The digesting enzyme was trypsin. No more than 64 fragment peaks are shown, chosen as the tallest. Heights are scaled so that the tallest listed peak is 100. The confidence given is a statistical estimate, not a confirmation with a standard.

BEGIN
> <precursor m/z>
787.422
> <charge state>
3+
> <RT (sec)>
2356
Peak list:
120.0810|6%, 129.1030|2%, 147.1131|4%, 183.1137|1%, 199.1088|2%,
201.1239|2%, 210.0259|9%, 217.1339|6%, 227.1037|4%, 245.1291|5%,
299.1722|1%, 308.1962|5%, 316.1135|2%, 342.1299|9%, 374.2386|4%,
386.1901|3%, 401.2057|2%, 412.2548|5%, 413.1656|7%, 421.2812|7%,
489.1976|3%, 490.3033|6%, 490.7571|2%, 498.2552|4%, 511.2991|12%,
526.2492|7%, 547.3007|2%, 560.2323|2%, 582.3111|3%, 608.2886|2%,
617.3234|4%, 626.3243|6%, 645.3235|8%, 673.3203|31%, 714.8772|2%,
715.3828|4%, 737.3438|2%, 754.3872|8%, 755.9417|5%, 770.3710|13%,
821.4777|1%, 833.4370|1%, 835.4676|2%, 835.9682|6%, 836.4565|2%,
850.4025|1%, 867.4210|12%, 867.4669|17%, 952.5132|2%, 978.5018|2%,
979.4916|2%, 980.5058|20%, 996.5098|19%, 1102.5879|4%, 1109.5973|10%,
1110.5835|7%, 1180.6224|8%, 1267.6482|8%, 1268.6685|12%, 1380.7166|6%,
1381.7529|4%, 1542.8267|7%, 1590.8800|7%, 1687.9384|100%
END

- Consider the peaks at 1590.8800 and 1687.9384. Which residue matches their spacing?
  For a gap of 97.0584, the match is proline (P), with residue mass 97.0528.

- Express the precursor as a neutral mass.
  2359.244 Da, the result of (m/z minus 1.00728) times 3.

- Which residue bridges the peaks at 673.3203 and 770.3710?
  The two peaks differ by 97.0507; this matches proline (P), residue mass 97.0528.

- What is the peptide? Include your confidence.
  FPEDALPPILSALEIQDHNIK [firm]

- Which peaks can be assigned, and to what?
  120.0810: immonium F
129.1030: y1-H2O
147.1131: y1
183.1137: internal LS-H2O
199.1088: internal PE-CO
201.1239: internal LS
217.1339: a2
227.1037: internal PE
245.1291: b2
308.1962: internal LPP
316.1135: internal EDA
342.1299: internal PED
374.2386: y3
401.2057: internal SALE
413.1656: internal PEDA
421.2812: internal LPPI
489.1976: b4
511.2991: y4
526.2492: internal PEDAL
560.2323: b5
582.3111: y10-NH3(2+)
626.3243: y5
645.3235: a6
673.3203: b6
754.3872: y6
770.3710: b7
835.4676: y15-H2O(2+)
835.9682: y15-NH3(2+)
867.4210: b8
867.4669: y7
952.5132: a9
978.5018: y8-H2O
979.4916: y8-NH3
980.5058: b9
996.5098: y8
1109.5973: y9
1180.6224: b11
1267.6482: y11
1590.8800: y14
1687.9384: y15

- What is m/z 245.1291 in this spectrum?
  The ion b2 gives the peak at m/z 245.1291; it corresponds to the first 2 residues (FP), charge 1+.

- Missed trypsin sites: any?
  None.

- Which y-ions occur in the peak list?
  y1, y3, y4, y5, y6, y7, y8, y9, y11, y14 and y15.